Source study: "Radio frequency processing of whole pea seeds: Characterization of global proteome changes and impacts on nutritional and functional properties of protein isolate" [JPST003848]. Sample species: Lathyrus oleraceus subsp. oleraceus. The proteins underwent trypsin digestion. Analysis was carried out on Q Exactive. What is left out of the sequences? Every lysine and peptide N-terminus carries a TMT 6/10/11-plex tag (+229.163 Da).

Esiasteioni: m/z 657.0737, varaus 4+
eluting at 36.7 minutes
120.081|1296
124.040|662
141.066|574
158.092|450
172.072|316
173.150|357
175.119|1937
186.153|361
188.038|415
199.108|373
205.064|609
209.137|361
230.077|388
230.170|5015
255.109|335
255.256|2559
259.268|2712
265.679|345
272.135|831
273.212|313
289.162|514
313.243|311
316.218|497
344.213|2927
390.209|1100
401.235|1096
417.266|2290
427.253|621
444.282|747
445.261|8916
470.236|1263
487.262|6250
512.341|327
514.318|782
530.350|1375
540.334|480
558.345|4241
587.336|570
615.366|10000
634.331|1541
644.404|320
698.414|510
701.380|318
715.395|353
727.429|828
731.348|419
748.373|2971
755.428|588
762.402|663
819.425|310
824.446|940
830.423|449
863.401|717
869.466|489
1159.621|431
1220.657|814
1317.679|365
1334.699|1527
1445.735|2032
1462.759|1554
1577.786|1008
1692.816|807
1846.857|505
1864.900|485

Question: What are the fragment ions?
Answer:
120.081 → F immonium
158.092 → y1-NH3
172.072 → internal-GN
175.119 → y1
199.108 → internal-PT
205.064 → internal-GM[Oxidation]
230.077 → internal-ND
230.170 → tag ion
272.135 → y2-NH3
289.162 → y2
316.218 → a1
344.213 → b1
390.209 → y3
417.266 → a2
427.253 → b2-H2O
445.261 → b2
470.236 → y4-NH3
487.262 → y4
530.350 → a3
540.334 → b3-H2O
558.345 → b3
587.336 → internal-NKD
615.366 → b4
634.331 → y5
701.380 → internal-NKDN
715.395 → internal-DQNK
731.348 → y6-NH3
748.373 → y6
755.428 → b6-CH4SO
762.402 → b5
819.425 → b6
863.401 → y7
869.466 → b7-CH4SO
1220.657 → y8
1317.679 → y9-NH3
1334.699 → y9
1445.735 → y10-NH3
1462.759 → y10
1577.786 → y11
1692.816 → y12
1846.857 → y14-NH3

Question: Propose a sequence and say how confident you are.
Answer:
#1 NTLGM[Oxidation]GNDDQNKDNFPTNR - 0.99

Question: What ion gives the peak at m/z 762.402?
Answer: m/z 762.402: b5, the first 5 residues (NTLGM), charge 1+.

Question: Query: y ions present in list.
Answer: y1, y2, y3, y4, y5, y6, y7, y8, y9, y10, y11 and y12.

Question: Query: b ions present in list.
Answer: b1, b2, b3, b4, b5 and b6.